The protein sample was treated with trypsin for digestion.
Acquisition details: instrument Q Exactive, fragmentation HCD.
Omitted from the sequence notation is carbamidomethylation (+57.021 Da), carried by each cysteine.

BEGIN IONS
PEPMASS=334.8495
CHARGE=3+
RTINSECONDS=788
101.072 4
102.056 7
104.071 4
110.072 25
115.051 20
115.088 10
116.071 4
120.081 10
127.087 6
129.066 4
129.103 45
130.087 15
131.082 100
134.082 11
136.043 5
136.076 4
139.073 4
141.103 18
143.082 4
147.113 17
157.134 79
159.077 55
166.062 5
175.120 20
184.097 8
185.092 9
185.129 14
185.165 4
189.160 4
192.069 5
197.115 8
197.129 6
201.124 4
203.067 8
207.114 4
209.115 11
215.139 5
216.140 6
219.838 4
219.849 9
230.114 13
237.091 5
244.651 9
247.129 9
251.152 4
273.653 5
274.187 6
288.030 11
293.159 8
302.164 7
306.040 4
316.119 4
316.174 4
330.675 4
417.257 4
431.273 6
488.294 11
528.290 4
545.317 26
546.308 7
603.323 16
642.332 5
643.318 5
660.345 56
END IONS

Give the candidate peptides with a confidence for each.
SAALDGAK[+114.0429]R (confidence 99%)

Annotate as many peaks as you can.
131.082 (a2+), 660.345 (y5+), 159.077 (b2+), 545.317 (y4+), 175.120 (y1+), 230.114 (b3+), 488.294 (y3+), 244.651 (y3++), 643.318 (y5-NH3+), 642.332 (y5-H2O+), 417.257 (y2+), 528.290 (y4-NH3+), 330.675 (y5++)

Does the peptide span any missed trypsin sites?
No site was missed.

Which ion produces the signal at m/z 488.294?
What appears at m/z 488.294 is y3+, namely the last 3 residues (AKR), charge 1+.

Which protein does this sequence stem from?
Dual specificity protein phosphatase 1 (DUSP1, P28562), residues 90 to 98.

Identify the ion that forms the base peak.
mz=131.082; ion=a2+; description=the first 2 residues (SA), charge 1+, minus CO